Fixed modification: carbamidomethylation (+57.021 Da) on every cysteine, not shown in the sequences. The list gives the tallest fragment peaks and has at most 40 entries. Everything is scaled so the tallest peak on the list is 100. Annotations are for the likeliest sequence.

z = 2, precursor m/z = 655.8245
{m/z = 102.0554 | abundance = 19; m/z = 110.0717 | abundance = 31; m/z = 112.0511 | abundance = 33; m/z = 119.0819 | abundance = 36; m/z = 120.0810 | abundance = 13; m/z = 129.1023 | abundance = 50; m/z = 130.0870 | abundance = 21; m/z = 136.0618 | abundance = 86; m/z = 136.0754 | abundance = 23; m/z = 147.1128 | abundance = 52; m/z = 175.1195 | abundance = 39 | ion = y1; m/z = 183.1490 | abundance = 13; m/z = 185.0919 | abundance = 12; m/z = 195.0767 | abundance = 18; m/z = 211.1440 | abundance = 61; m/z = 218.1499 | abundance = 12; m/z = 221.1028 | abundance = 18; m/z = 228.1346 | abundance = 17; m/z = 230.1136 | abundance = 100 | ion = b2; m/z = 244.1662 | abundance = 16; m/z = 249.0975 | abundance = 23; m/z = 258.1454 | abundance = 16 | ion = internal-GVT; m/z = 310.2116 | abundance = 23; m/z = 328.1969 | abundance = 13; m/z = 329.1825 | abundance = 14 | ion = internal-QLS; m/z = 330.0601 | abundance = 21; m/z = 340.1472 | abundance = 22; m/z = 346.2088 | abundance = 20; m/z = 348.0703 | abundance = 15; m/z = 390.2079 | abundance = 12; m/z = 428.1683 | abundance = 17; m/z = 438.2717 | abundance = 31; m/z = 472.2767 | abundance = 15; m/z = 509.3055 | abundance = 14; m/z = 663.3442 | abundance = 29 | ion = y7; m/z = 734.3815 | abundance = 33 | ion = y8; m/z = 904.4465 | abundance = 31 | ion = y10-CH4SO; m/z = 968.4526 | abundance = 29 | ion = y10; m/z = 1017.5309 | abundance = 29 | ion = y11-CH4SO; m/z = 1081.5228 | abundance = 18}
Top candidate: TQLSM(+15.99)AGGVTSSR (prob. 0.90)
Molecular formula: C51H91N17O21S; Mass error: +3.7 ppm; Bond coverage: 5 of 12; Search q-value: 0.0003; Protein: DUF4476 domain-containing protein (CELE_R148.3, Q8ITY8); Residues: 950-962; Order taken from the database: T1-Q2, S4-M5, G7-S12

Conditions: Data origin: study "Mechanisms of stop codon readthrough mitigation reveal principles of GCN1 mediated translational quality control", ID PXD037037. Species in the dataset: Caenorhabditis elegans and Homo sapiens. Digest: trypsin. These are HCD spectra acquired on Q Exactive HF.